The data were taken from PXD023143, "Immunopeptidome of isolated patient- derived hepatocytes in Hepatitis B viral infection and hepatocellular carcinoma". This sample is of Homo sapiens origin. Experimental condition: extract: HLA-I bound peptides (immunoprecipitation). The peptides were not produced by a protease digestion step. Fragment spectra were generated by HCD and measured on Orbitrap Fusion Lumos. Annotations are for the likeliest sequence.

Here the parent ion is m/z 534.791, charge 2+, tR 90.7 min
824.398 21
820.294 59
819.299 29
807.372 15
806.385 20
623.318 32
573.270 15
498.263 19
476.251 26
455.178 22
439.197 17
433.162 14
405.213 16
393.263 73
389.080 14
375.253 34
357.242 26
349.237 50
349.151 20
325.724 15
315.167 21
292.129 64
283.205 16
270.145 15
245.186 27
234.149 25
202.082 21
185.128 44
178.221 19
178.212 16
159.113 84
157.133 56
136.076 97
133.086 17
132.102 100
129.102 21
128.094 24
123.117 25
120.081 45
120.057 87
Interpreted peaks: {"132.102": "y1 +L", "245.186": "y2 +L", "185.128": "b2 +AL", "476.251": "b4 +YQ", "623.318": "b5 +F", "824.398": "b7 +SN", "806.385": "b7-H2O", "807.372": "b7-NH3", "157.133": "a2", "315.167": "int(SNL)", "349.151": "int(FSN)", "405.213": "int(LYQ)", "439.197": "int(YQF)", "120.081": "Imm-F", "136.076": "Imm-Y"}
Proposed sequence: ALYQFSNLL 99%
Modified residues: none | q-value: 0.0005 | Source protein: Plexin-B2 (PLXNB2, O15031) | Precursor neutral mass: 1067.567 Da